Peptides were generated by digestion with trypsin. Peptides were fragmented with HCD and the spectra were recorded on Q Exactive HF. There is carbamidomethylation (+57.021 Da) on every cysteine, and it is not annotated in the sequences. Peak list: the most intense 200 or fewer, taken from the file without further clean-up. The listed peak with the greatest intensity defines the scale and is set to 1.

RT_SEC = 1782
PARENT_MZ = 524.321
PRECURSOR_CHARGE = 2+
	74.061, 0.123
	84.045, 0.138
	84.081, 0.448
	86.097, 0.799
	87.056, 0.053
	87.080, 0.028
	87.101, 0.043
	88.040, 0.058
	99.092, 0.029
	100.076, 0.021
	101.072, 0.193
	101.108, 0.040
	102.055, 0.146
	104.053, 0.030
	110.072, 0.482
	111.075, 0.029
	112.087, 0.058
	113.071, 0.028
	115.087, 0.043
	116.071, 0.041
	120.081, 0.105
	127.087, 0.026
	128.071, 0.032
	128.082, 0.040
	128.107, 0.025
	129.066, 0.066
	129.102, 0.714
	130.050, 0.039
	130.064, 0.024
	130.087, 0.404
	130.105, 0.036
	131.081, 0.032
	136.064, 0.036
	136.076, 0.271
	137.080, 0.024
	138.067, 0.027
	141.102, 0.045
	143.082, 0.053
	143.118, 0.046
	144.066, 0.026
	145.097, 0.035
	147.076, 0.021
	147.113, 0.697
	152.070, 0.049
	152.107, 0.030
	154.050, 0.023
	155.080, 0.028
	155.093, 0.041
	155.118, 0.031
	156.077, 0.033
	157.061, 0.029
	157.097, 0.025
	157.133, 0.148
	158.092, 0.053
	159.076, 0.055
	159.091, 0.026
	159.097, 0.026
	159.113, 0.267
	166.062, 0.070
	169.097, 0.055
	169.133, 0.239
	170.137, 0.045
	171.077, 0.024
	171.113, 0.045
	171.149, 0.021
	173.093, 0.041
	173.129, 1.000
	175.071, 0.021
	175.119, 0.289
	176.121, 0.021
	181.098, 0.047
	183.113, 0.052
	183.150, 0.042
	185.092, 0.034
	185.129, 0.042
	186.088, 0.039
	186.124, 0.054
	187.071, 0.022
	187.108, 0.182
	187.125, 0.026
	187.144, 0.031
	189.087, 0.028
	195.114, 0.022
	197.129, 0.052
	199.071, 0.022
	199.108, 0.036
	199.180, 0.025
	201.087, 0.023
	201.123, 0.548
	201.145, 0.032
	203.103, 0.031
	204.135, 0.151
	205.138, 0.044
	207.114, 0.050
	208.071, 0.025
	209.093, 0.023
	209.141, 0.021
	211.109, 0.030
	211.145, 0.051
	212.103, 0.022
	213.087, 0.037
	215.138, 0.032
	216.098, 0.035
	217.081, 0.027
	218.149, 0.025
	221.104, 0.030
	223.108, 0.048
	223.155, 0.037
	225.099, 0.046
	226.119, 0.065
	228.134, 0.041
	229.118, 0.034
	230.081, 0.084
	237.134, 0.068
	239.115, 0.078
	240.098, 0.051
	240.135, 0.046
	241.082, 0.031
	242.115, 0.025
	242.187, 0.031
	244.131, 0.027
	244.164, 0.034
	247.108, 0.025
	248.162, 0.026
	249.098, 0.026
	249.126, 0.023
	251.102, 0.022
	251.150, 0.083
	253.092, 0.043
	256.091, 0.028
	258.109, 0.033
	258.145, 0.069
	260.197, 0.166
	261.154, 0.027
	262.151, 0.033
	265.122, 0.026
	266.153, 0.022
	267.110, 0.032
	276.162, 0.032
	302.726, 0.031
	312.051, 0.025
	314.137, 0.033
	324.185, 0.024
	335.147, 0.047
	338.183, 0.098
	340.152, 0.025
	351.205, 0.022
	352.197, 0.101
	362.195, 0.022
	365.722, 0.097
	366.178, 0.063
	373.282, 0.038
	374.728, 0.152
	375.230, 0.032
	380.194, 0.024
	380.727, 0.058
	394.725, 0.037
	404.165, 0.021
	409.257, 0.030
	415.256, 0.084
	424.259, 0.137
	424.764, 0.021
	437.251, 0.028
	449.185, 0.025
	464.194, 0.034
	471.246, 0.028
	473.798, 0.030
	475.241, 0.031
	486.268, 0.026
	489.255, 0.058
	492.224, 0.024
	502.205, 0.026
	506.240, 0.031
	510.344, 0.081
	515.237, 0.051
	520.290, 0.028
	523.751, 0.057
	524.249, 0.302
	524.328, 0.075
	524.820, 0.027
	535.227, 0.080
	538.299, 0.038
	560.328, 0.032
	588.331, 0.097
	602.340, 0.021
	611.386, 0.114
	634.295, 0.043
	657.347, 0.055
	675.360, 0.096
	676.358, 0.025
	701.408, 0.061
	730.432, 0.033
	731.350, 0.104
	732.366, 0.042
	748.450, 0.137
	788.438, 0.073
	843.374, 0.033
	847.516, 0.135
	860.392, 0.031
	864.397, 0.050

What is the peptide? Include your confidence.
TVVHTHLLK
Reliability: near certain, 99%
Runners-up: none close

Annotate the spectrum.
74.06: a1, 84.08: immonium K-NH3, 86.10: immonium L/I, 87.10: immonium L/I M+1, 101.11: immonium K, 110.07: immonium H, 111.08: immonium H M+1, 129.10: y1-H2O, 130.09: y1-NH3, 147.11: y1, 173.13: a2, 183.11: b2-H2O, 201.12: b2, 209.14: VH-CO internal, 221.10: HT-H2O internal, 223.16: HL-CO internal, 237.13: VH internal, 239.12: HT internal, 242.19: y2-H2O, 251.15: HL internal, 260.20: y2, 338.18: b6(2+), 352.20: THL internal, 365.72: y6-H2O(2+), 373.28: y3, 374.73: y6(2+), 375.23: y6(2+) M+1, 394.73: b7(2+), 409.26: a4, 415.26: y7-H2O(2+), 424.26: y7(2+), 424.76: y7(2+) M+1, 437.25: b4, 473.80: y8(2+), 475.24: VHTH internal, 489.26: HTHL internal, 510.34: y4, 520.29: b5-H2O, 538.30: b5, 611.39: y5, 657.35: b6-H2O, 675.36: b6, 676.36: b6 M+1, 730.43: y6-H2O, 748.45: y6, 788.44: b7, 847.52: y7

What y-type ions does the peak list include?
y1, y2, y3, y4, y5, y6, y7 and y8.

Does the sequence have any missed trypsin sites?
Zero missed sites.

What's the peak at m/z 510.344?
For m/z 510.344, the assignment is y4: the last 4 residues (HLLK), charge 1+.

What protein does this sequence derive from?
Probable clathrin heavy chain 1 (chc-1, P34574, Caenorhabditis elegans), residues 641 to 649.